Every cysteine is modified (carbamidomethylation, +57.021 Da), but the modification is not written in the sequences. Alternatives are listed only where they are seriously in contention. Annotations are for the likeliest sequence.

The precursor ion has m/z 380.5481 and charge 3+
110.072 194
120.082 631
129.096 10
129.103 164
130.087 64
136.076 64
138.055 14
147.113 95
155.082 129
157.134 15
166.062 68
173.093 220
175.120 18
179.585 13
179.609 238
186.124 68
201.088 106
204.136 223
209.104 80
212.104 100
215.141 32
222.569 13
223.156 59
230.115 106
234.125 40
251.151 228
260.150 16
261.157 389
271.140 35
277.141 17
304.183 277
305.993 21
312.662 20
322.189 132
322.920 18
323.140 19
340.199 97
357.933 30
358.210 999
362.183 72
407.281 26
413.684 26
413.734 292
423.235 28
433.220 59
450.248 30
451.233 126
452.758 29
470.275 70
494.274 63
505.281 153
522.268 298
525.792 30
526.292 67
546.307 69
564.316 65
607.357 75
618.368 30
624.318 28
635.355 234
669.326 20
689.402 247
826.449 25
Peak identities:
147.113 → y1 +K
204.136 → y2 +G
261.157 → y3 +G
358.210 → y4 +P
179.609 → y4++
505.281 → y5 +F
618.368 → y6 +L
689.402 → y7 +A
413.734 → y8++ +H
470.275 → y9++ +L
201.088 → b2 +AE
451.233 → b4 +LH
522.268 → b5 +A
635.355 → b6 +L
129.103 → y1-H2O
130.087 → y1-NH3
186.124 → y2-H2O
340.199 → y4-H2O
525.792 → y10-H2O++
526.292 → y10-NH3++
433.220 → b4-H2O
173.093 → a2
423.235 → a4
494.274 → a5
607.357 → a6
155.082 → internal PG
209.104 → internal HA
212.104 → internal PGG
223.156 → internal LH-CO
251.151 → internal LH
322.189 → internal LHA
110.072 → imm. H
120.082 → imm. F
Proposed sequence: AELHALFPGGK, 99%
PTMs: none
Molecular formula: C53H82N14O14
Monoisotopic mass: 1138.6135 Da
Explained intensity: 83%
Species: Homo sapiens
Residues whose order the peaks leave open: A1-E2

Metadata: Species of origin: Homo sapiens. Spectra were acquired by HCD fragmentation.